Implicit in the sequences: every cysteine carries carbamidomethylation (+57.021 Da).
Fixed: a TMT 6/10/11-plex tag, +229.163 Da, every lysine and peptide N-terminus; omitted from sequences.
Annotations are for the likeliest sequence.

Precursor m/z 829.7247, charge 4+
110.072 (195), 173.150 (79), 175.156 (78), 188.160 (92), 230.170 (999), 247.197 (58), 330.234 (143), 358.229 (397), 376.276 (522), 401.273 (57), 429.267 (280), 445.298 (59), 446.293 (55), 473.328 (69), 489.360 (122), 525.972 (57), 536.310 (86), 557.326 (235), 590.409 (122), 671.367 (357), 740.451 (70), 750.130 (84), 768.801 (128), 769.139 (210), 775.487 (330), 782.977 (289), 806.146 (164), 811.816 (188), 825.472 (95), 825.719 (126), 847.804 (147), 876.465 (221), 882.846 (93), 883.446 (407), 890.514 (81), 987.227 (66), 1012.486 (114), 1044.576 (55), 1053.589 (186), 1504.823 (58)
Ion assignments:
m/z 376.276: y(1)
m/z 489.360: y(2)
m/z 590.409: y(3)
m/z 775.487: y(5)
m/z 890.514: y(6)
m/z 782.977: y(10)++
m/z 768.801: y(15)+++
m/z 811.816: y(16)+++
m/z 358.229: b(1)
m/z 429.267: b(2)
m/z 557.326: b(3)
m/z 671.367: b(4)
m/z 883.446: b(6)
m/z 1012.486: b(7)
m/z 876.465: b(12)++
m/z 847.804: b(17)+++
m/z 330.234: a(1)
m/z 401.273: a(2)
m/z 825.472: prec-NH3++++
m/z 230.170: whole tag
m/z 769.139: y(15)+++ isotope
m/z 825.719: prec-NH3++++ isotope
Best hit: QAQNPDEGPKLDLGFKDGQTIK
Assignment confidence: 0.99
Also possible: none
Chemical formula: C136[13C]16H247N33[15N]4O44
Monoisotopic mass: 3314.8646 Da
Mass error: +1.5 ppm
Bonds covered: 12 of 21
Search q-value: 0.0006
Source protein: Adaptin ear-binding coat-associated protein 2 (Necap2, Q9D1J1)
Protein positions: 138-159
Organism: Mus musculus
Neutral mass: 3314.870 Da
Residues the ladder does not order: P5-D6, G8-D12, L13-K16, G18-Q19

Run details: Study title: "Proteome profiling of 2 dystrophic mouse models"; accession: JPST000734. The sample was sourced from Mus musculus. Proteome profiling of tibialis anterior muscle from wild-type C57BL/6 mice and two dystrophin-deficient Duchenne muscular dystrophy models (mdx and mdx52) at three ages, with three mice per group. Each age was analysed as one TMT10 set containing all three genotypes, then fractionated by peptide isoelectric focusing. The sample: strain: C57BL/6 background; material: tibialis anterior muscle; health: mixed: healthy and Duchenne muscular dystrophy models; time: 16 weeks of age; multiplexed genotypes: wild type, mdx, mdx52 (3 mice each); fraction: IEF fraction 60. Digestion: trypsin. Data were collected with HCD fragmentation on Q Exactive.